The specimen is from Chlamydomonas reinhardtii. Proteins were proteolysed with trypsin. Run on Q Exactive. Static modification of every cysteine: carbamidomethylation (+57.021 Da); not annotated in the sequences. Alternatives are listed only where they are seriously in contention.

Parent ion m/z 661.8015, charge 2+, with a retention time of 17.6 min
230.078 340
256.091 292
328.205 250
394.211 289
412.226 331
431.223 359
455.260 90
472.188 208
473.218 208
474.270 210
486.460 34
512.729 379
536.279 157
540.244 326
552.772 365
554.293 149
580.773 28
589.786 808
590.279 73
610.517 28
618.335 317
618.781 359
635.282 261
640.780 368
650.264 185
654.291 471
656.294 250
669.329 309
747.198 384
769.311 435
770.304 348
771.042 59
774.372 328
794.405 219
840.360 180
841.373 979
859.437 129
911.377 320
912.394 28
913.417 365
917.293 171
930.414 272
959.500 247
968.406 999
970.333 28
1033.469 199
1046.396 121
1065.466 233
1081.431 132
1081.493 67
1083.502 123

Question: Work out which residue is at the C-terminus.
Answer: Arginine, written R.

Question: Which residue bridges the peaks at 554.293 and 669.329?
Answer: Between the peaks lies a gap of 115.036, matching aspartate (D), for which the residue mass is 115.027.

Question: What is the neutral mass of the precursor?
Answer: Take the m/z, subtract 1.00728, multiply what remains by 2, and you get 1321.588 Da.

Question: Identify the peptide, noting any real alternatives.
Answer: SGPLGAADGGYSDR 0.99

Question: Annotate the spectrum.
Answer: 968.41 is y10, 589.79 is y12^2, 654.29 is y6, 769.31 is y7, 230.08 is int. DGG, 412.23 is b5, 540.24 is y4, 911.38 is y9, 669.33 is b8, 394.21 is b5-18, 1033.47 is b12, 840.36 is y8, 536.28 is b7-18, 554.29 is b7, 1081.49 is y11, 580.77 is y12-18^2

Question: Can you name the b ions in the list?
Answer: b5, b7, b8 and b12.

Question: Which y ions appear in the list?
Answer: y4, y6, y7, y8, y9, y10, y11 and y12.